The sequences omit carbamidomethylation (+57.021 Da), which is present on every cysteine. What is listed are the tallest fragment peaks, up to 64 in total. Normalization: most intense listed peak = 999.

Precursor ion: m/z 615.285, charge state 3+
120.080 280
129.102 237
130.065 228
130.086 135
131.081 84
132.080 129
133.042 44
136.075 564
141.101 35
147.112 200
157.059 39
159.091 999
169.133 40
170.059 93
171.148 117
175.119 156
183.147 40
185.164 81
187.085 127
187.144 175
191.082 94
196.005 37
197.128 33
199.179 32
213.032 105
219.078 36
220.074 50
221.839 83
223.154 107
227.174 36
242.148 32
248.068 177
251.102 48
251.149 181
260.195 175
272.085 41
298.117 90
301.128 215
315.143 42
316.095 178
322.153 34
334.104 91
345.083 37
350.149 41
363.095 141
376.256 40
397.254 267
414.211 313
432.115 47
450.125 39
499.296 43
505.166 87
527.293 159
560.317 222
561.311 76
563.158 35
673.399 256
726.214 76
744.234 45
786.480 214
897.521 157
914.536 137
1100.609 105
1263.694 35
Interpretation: SCDSMYWQILYHIK
Confidence: very high, 99%
PTMs: only the fixed ones
Molecular formula: C84H122N20O23S2
Theoretical neutral mass: 1842.8433 Da
Matched intensity: 72%
Cleavages seen: 12 of 13
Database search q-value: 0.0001
Order not fixed by the main ion series: S1-C2
Labelled peaks:
129.102 → y1-H2O
130.086 → y1-NH3
133.042 → immonium C(cam)
136.075 → immonium Y
147.112 → y1
159.091 → immonium W
191.082 → internal SM-CO
199.179 → internal IL-CO
219.078 → internal SM
220.074 → a2
223.154 → internal HI-CO
227.174 → internal IL
242.148 → internal QI
248.068 → b2
251.149 → internal HI
260.195 → y2
301.128 → internal YH
315.143 → internal WQ
316.095 → internal DSM-H2O
322.153 → internal YW-CO
334.104 → internal DSM
345.083 → b3-H2O
350.149 → internal YW
363.095 → b3
397.254 → y3
414.211 → internal LYH
432.115 → b4-H2O
450.125 → b4
527.293 → internal ILYH
560.317 → y4
563.158 → b5-H2O
673.399 → y5
726.214 → b6-H2O
744.234 → b6
786.480 → y6
897.521 → y7-NH3
914.536 → y7
1100.609 → y8
1263.694 → y9

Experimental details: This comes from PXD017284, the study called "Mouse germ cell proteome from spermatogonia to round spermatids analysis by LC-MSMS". The sample was prepared from Mus musculus. The sample: material: male germ cells; fraction: fraction 5. Protease for the digest: trypsin. Precursors were fragmented using HCD; instrument: Q Exactive HF.